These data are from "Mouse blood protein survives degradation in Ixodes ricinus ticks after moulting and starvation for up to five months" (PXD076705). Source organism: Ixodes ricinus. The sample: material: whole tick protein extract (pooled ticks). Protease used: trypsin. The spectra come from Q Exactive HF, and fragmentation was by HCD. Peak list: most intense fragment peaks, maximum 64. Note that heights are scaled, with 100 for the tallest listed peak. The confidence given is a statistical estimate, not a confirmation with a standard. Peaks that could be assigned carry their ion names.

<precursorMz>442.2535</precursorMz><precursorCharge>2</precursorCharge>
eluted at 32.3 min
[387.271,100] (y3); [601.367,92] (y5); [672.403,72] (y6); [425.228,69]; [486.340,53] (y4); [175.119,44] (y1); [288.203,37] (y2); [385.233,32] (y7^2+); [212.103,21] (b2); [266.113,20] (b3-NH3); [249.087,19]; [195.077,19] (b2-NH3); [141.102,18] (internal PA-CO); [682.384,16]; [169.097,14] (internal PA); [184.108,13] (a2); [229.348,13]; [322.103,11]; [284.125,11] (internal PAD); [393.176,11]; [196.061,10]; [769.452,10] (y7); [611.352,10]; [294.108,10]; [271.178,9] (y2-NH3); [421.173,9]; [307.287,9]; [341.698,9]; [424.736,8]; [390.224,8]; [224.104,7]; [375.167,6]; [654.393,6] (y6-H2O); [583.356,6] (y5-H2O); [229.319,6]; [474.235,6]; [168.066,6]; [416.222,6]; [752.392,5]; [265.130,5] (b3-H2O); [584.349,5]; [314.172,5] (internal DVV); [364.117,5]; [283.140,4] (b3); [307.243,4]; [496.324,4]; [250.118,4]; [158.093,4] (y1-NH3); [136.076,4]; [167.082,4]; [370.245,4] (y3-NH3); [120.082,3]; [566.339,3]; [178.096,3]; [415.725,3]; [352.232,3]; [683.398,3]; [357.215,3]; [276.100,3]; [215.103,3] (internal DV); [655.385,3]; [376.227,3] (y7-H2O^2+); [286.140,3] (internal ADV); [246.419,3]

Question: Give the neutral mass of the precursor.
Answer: By the relation M = (m/z − 1.00728) × 2, M is 882.492 Da.

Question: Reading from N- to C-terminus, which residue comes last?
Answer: R, arginine.

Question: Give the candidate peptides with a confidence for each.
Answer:
1) NPADVVIR (99%)

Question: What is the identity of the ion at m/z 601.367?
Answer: m/z 601.367 represents y5, namely the last 5 residues (DVVIR), charge 1+.

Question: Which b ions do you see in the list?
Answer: b2 and b3.

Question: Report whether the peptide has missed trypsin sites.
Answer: There are none.